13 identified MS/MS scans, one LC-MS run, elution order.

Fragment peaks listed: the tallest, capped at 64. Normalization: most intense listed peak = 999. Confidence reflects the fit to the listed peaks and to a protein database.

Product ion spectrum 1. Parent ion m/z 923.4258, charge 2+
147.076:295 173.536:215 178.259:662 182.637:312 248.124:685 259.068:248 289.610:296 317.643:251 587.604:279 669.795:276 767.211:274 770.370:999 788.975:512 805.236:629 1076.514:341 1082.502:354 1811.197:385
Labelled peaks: 147.076 = y1 | 248.124 = y2 | 770.370 = b7 | 1082.502 = b10
Peptide call: KPENAETPSQTSQEATQ (0.90)
Modified residues: none | Share of listed intensity explained: 33% | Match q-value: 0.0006 | Measured neutral mass: 1844.837 Da

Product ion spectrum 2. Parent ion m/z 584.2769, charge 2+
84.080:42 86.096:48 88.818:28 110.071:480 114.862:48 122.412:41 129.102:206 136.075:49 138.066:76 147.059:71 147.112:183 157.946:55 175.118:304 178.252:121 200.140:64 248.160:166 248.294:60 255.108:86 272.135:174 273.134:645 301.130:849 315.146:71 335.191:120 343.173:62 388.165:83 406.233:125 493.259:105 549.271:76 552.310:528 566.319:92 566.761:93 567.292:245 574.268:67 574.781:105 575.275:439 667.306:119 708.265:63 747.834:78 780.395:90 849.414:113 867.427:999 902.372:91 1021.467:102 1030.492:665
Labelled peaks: 147.112 = y1 | 248.160 = y2 | 335.191 = y3 | 406.233 = y4 | 493.259 = y5 | 667.306 = y6 | 780.395 = y7 | 867.427 = y8 | 1030.492 = y9 | 301.130 = b2 | 388.165 = b3 | 129.102 = y1-H2O | 849.414 = y8-H2O | 902.372 = b8-H2O | 273.134 = a2 | 575.275 = precursor-H2O^2 | 84.080 = Imm-K-NH3 | 86.096 = Imm-L/I | 110.071 = Imm-H | 136.075 = Imm-Y
Peptide call: HYSLC[+71.0371]SASTK (0.90)
Measured neutral mass: 1166.539 Da

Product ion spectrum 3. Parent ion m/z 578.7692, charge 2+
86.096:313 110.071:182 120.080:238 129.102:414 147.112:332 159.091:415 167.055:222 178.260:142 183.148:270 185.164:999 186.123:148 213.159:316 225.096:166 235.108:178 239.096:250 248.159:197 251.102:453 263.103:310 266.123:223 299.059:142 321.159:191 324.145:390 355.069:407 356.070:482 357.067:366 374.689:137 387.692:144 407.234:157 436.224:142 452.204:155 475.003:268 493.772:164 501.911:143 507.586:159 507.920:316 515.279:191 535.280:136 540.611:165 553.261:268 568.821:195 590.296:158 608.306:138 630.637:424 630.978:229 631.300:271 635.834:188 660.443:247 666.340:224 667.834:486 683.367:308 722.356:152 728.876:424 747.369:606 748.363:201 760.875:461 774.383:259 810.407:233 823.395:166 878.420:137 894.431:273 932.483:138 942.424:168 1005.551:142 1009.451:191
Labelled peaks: 147.112 = y1 | 321.159 = y2 | 608.306 = y5 | 722.356 = y6 | 823.395 = y7 | 894.431 = y8 | 1009.451 = y9 | 263.103 = b2 | 129.102 = y1-H2O | 590.296 = y5-H2O | 235.108 = a2 | 120.080 = Imm-F
Peptide call: FDATNTSVC[+71.0371]K (0.90)
Measured neutral mass: 1155.524 Da

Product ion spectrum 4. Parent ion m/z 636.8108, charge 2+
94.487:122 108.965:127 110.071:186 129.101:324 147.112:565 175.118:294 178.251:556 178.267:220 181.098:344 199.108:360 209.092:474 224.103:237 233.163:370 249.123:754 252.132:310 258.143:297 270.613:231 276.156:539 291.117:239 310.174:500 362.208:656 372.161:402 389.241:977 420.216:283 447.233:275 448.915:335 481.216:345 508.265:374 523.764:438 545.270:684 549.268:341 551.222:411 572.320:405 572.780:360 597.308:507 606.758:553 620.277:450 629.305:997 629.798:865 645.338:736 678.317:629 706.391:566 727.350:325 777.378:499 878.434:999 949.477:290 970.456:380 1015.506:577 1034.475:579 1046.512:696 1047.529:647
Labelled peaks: 147.112 = y1 | 549.268 = y4 | 678.317 = y5 | 777.378 = y6 | 878.434 = y7 | 949.477 = y8 | 1046.512 = y9 | 523.764 = y9^2 | 129.101 = y1-H2O | 209.092 = b2-H2O | 199.108 = a2
Peptide call: EPPATVEEC[+71.0371]VK (0.90)
Measured neutral mass: 1271.607 Da

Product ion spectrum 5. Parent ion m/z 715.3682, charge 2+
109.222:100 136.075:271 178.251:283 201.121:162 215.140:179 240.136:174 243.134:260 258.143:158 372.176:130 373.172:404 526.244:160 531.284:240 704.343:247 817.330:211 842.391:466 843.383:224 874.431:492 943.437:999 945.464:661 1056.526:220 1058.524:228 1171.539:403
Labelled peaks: 704.343 = y6 | 874.431 = y8 | 945.464 = y9 | 243.134 = b2 | 372.176 = b3 | 215.140 = a2
Peptide call: LEELAGINQEASR (0.90)
Modified residues: none | Share of listed intensity explained: 30% | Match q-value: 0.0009 | Measured neutral mass: 1428.722 Da

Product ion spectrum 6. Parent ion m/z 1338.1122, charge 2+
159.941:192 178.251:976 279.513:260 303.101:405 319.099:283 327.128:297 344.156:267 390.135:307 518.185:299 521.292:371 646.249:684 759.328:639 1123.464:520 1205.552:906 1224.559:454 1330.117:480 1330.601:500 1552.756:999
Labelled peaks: 521.292 = y5 | 1205.552 = y12 | 1552.756 = y15 | 303.101 = b2 | 390.135 = b3 | 518.185 = b4 | 646.249 = b5 | 759.328 = b6 | 1123.464 = b9 | 344.156 = internal-SQQ
Peptide call: [+42.0106]-MESQQLSNYPHISHGSAC[+71.0371]ASVTSK (0.90)
Measured neutral mass: 2674.210 Da

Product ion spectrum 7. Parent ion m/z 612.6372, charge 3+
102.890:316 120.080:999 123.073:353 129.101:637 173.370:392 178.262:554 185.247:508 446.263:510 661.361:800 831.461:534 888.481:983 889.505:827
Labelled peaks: 446.263 = y4 | 661.361 = y6 | 831.461 = y8 | 888.481 = y9 | 129.101 = y1-H2O | 120.080 = Imm-F
Peptide call: EQC[+71.0371]QGALFGAVQSPTTK (0.90)
Measured neutral mass: 1834.890 Da

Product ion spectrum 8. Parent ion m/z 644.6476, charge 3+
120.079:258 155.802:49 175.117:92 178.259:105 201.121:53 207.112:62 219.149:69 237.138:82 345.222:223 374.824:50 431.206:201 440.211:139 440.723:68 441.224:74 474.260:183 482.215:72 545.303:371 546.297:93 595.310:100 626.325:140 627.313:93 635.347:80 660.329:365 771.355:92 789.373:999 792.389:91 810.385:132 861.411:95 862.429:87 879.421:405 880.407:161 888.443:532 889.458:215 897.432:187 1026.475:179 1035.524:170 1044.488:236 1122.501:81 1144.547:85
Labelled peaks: 175.117 = y1 | 345.222 = y3 | 474.260 = y4 | 545.303 = y5 | 660.329 = y6 | 789.373 = y7 | 888.443 = y8 | 1035.524 = y9 | 237.138 = b2 | 482.215 = b4 | 595.310 = b5 | 810.385 = b8 | 897.432 = b9 | 1044.488 = b10 | 879.421 = b17^2 | 771.355 = y7-H2O | 792.389 = b8-H2O | 440.211 = b9-H2O^2 | 1026.475 = b10-H2O | 120.079 = Imm-F
Peptide call: VHAC[+71.0371]IGGTSFVEDAEGLR (0.90)
Measured neutral mass: 1930.921 Da

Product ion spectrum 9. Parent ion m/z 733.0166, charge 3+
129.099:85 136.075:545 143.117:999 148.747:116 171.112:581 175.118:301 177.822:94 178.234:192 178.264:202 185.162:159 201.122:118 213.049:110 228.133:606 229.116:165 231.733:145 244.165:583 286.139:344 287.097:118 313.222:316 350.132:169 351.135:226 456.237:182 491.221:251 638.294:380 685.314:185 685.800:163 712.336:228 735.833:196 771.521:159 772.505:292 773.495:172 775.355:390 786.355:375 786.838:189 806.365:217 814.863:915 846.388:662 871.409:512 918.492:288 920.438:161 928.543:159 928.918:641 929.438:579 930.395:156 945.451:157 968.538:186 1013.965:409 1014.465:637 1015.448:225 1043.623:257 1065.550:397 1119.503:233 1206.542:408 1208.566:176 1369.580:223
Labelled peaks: 175.118 = y1 | 491.221 = y4 | 638.294 = y5 | 775.355 = y6 | 846.388 = y7 | 945.451 = y8 | 1119.503 = y9 | 1206.542 = y10 | 1369.580 = y11 | 685.314 = y11^2 | 735.833 = y12^2 | 786.355 = y13^2 | 814.863 = y14^2 | 871.409 = y15^2 | 928.918 = y16^2 | 1013.965 = y18^2 | 171.112 = b2 | 228.133 = b3 | 456.237 = b5 | 143.117 = a2 | 286.139 = internal-GID | 136.075 = Imm-Y | 1014.465 = y18^2 M+1
Peptide call: AVGIDLGTTYSC[+71.0371]VAHFSNDR (0.90)
Measured neutral mass: 2196.028 Da

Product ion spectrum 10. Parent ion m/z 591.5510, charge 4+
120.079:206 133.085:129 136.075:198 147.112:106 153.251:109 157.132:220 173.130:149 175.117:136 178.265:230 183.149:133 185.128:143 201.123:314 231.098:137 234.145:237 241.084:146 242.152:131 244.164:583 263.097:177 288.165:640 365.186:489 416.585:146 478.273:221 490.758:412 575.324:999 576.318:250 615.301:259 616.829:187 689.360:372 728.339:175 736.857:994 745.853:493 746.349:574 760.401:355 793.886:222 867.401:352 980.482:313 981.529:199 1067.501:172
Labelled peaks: 147.112 = y1 | 234.145 = y2 | 365.186 = y3 | 478.273 = y4 | 575.324 = y5 | 288.165 = y5^2 | 689.360 = y6 | 760.401 = y7 | 745.853 = b12^2 | 241.084 = b2-H2O | 615.301 = b10-H2O^2 | 736.857 = b12-H2O^2 | 793.886 = b13-NH3^2 | 231.098 = a2 | 157.132 = internal-IA-CO | 185.128 = internal-IA | 120.079 = Imm-F | 746.349 = b12^2 M+1
Peptide call: EEFDDKLKELQDIANPIMSK (0.90)
Modified residues: none | Share of listed intensity explained: 60% | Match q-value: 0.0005 | Measured neutral mass: 2362.175 Da

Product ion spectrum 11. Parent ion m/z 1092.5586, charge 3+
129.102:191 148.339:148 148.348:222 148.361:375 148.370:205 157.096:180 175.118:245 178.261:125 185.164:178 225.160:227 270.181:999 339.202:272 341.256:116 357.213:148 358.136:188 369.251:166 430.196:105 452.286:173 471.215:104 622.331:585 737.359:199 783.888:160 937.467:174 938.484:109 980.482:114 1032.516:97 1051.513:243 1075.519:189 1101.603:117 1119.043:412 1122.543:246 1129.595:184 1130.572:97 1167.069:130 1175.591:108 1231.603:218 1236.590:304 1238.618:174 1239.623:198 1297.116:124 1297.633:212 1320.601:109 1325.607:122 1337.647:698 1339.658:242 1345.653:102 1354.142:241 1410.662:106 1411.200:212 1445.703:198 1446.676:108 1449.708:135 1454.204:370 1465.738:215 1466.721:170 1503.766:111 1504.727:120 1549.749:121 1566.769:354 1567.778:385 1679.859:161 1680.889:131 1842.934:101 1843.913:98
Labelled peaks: 175.118 = y1 | 622.331 = y5 | 737.359 = y6 | 937.467 = y8 | 1051.513 = y9 | 1122.543 = y10 | 1236.590 = y11 | 1337.647 = y12 | 1465.738 = y13 | 1566.769 = y14 | 783.888 = y14^2 | 1679.859 = y15 | 1842.934 = y16 | 1075.519 = y19^2 | 1119.043 = y20^2 | 1175.591 = y21^2 | 1239.623 = y22^2 | 1297.116 = y23^2 | 1354.142 = y24^2 | 1454.204 = y26^2 | 1503.766 = y27^2 | 157.096 = b2 | 270.181 = b3 | 369.251 = b4 | 1320.601 = y12-NH3 | 1549.749 = y14-NH3 | 1167.069 = y21-NH3^2 | 1345.653 = y24-NH3^2 | 1445.703 = y26-NH3^2 | 129.102 = a2 | 341.256 = a4 | 358.136 = internal-NDQ | 471.215 = internal-LNDQ | 1567.778 = y14 M+1
Peptide call: GVLVSLNDQISSGYYITKTNANSLDSFNVR (0.99)
Modified residues: none | Share of listed intensity explained: 63% | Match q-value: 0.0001 | Measured neutral mass: 3274.654 Da

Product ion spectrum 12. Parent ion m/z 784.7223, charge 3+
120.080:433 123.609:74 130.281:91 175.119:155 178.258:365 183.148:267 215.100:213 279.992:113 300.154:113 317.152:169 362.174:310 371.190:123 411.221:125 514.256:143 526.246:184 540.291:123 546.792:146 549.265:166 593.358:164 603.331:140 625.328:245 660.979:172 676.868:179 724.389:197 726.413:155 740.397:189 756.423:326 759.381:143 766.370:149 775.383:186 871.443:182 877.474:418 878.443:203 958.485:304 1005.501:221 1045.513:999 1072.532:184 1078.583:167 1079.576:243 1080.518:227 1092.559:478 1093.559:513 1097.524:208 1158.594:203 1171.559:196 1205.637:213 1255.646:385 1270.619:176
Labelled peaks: 411.221 = y3 | 526.246 = y4 | 625.328 = y5 | 724.389 = y6 | 871.443 = y7 | 958.485 = y8 | 1045.513 = y9 | 1158.594 = y10 | 1255.646 = y11 | 514.256 = y9-H2O^2 | 120.080 = Imm-F
Peptide call: QSKGNFFSSNPISSFVVDTYK (0.90)
Modified residues: none | Share of listed intensity explained: 31% | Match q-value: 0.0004 | Measured neutral mass: 2351.145 Da

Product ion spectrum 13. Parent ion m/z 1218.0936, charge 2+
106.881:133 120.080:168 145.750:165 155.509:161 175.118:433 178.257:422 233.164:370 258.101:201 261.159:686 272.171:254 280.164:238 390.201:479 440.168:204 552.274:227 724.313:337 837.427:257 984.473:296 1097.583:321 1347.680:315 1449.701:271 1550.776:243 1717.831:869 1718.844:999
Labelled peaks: 175.118 = y1 | 552.274 = y4 | 724.313 = y6 | 984.473 = y8 | 1717.831 = y15 | 261.159 = b2 | 390.201 = b3 | 233.164 = a2 | 120.080 = Imm-F | 1718.844 = y15 M+1
Peptide call: LFEVGGDPATTSYLFLGDYVDR (0.90)
Modified residues: none | Share of listed intensity explained: 60% | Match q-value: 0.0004 | Measured neutral mass: 2434.173 Da

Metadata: Yeast (Saccharomyces cerevisiae) strains expressing HA-tagged Tom40 or a Tom40-18 variant were compared with a pdr5-deletion strain carrying the empty p426-ADH vector, four replicates each. The design likely probes proteins associated with the mitochondrial outer membrane translocase Tom40. Sample details: organism: Saccharomyces cerevisiae. Digestion was done with trypsin. The fragmentation method was HCD.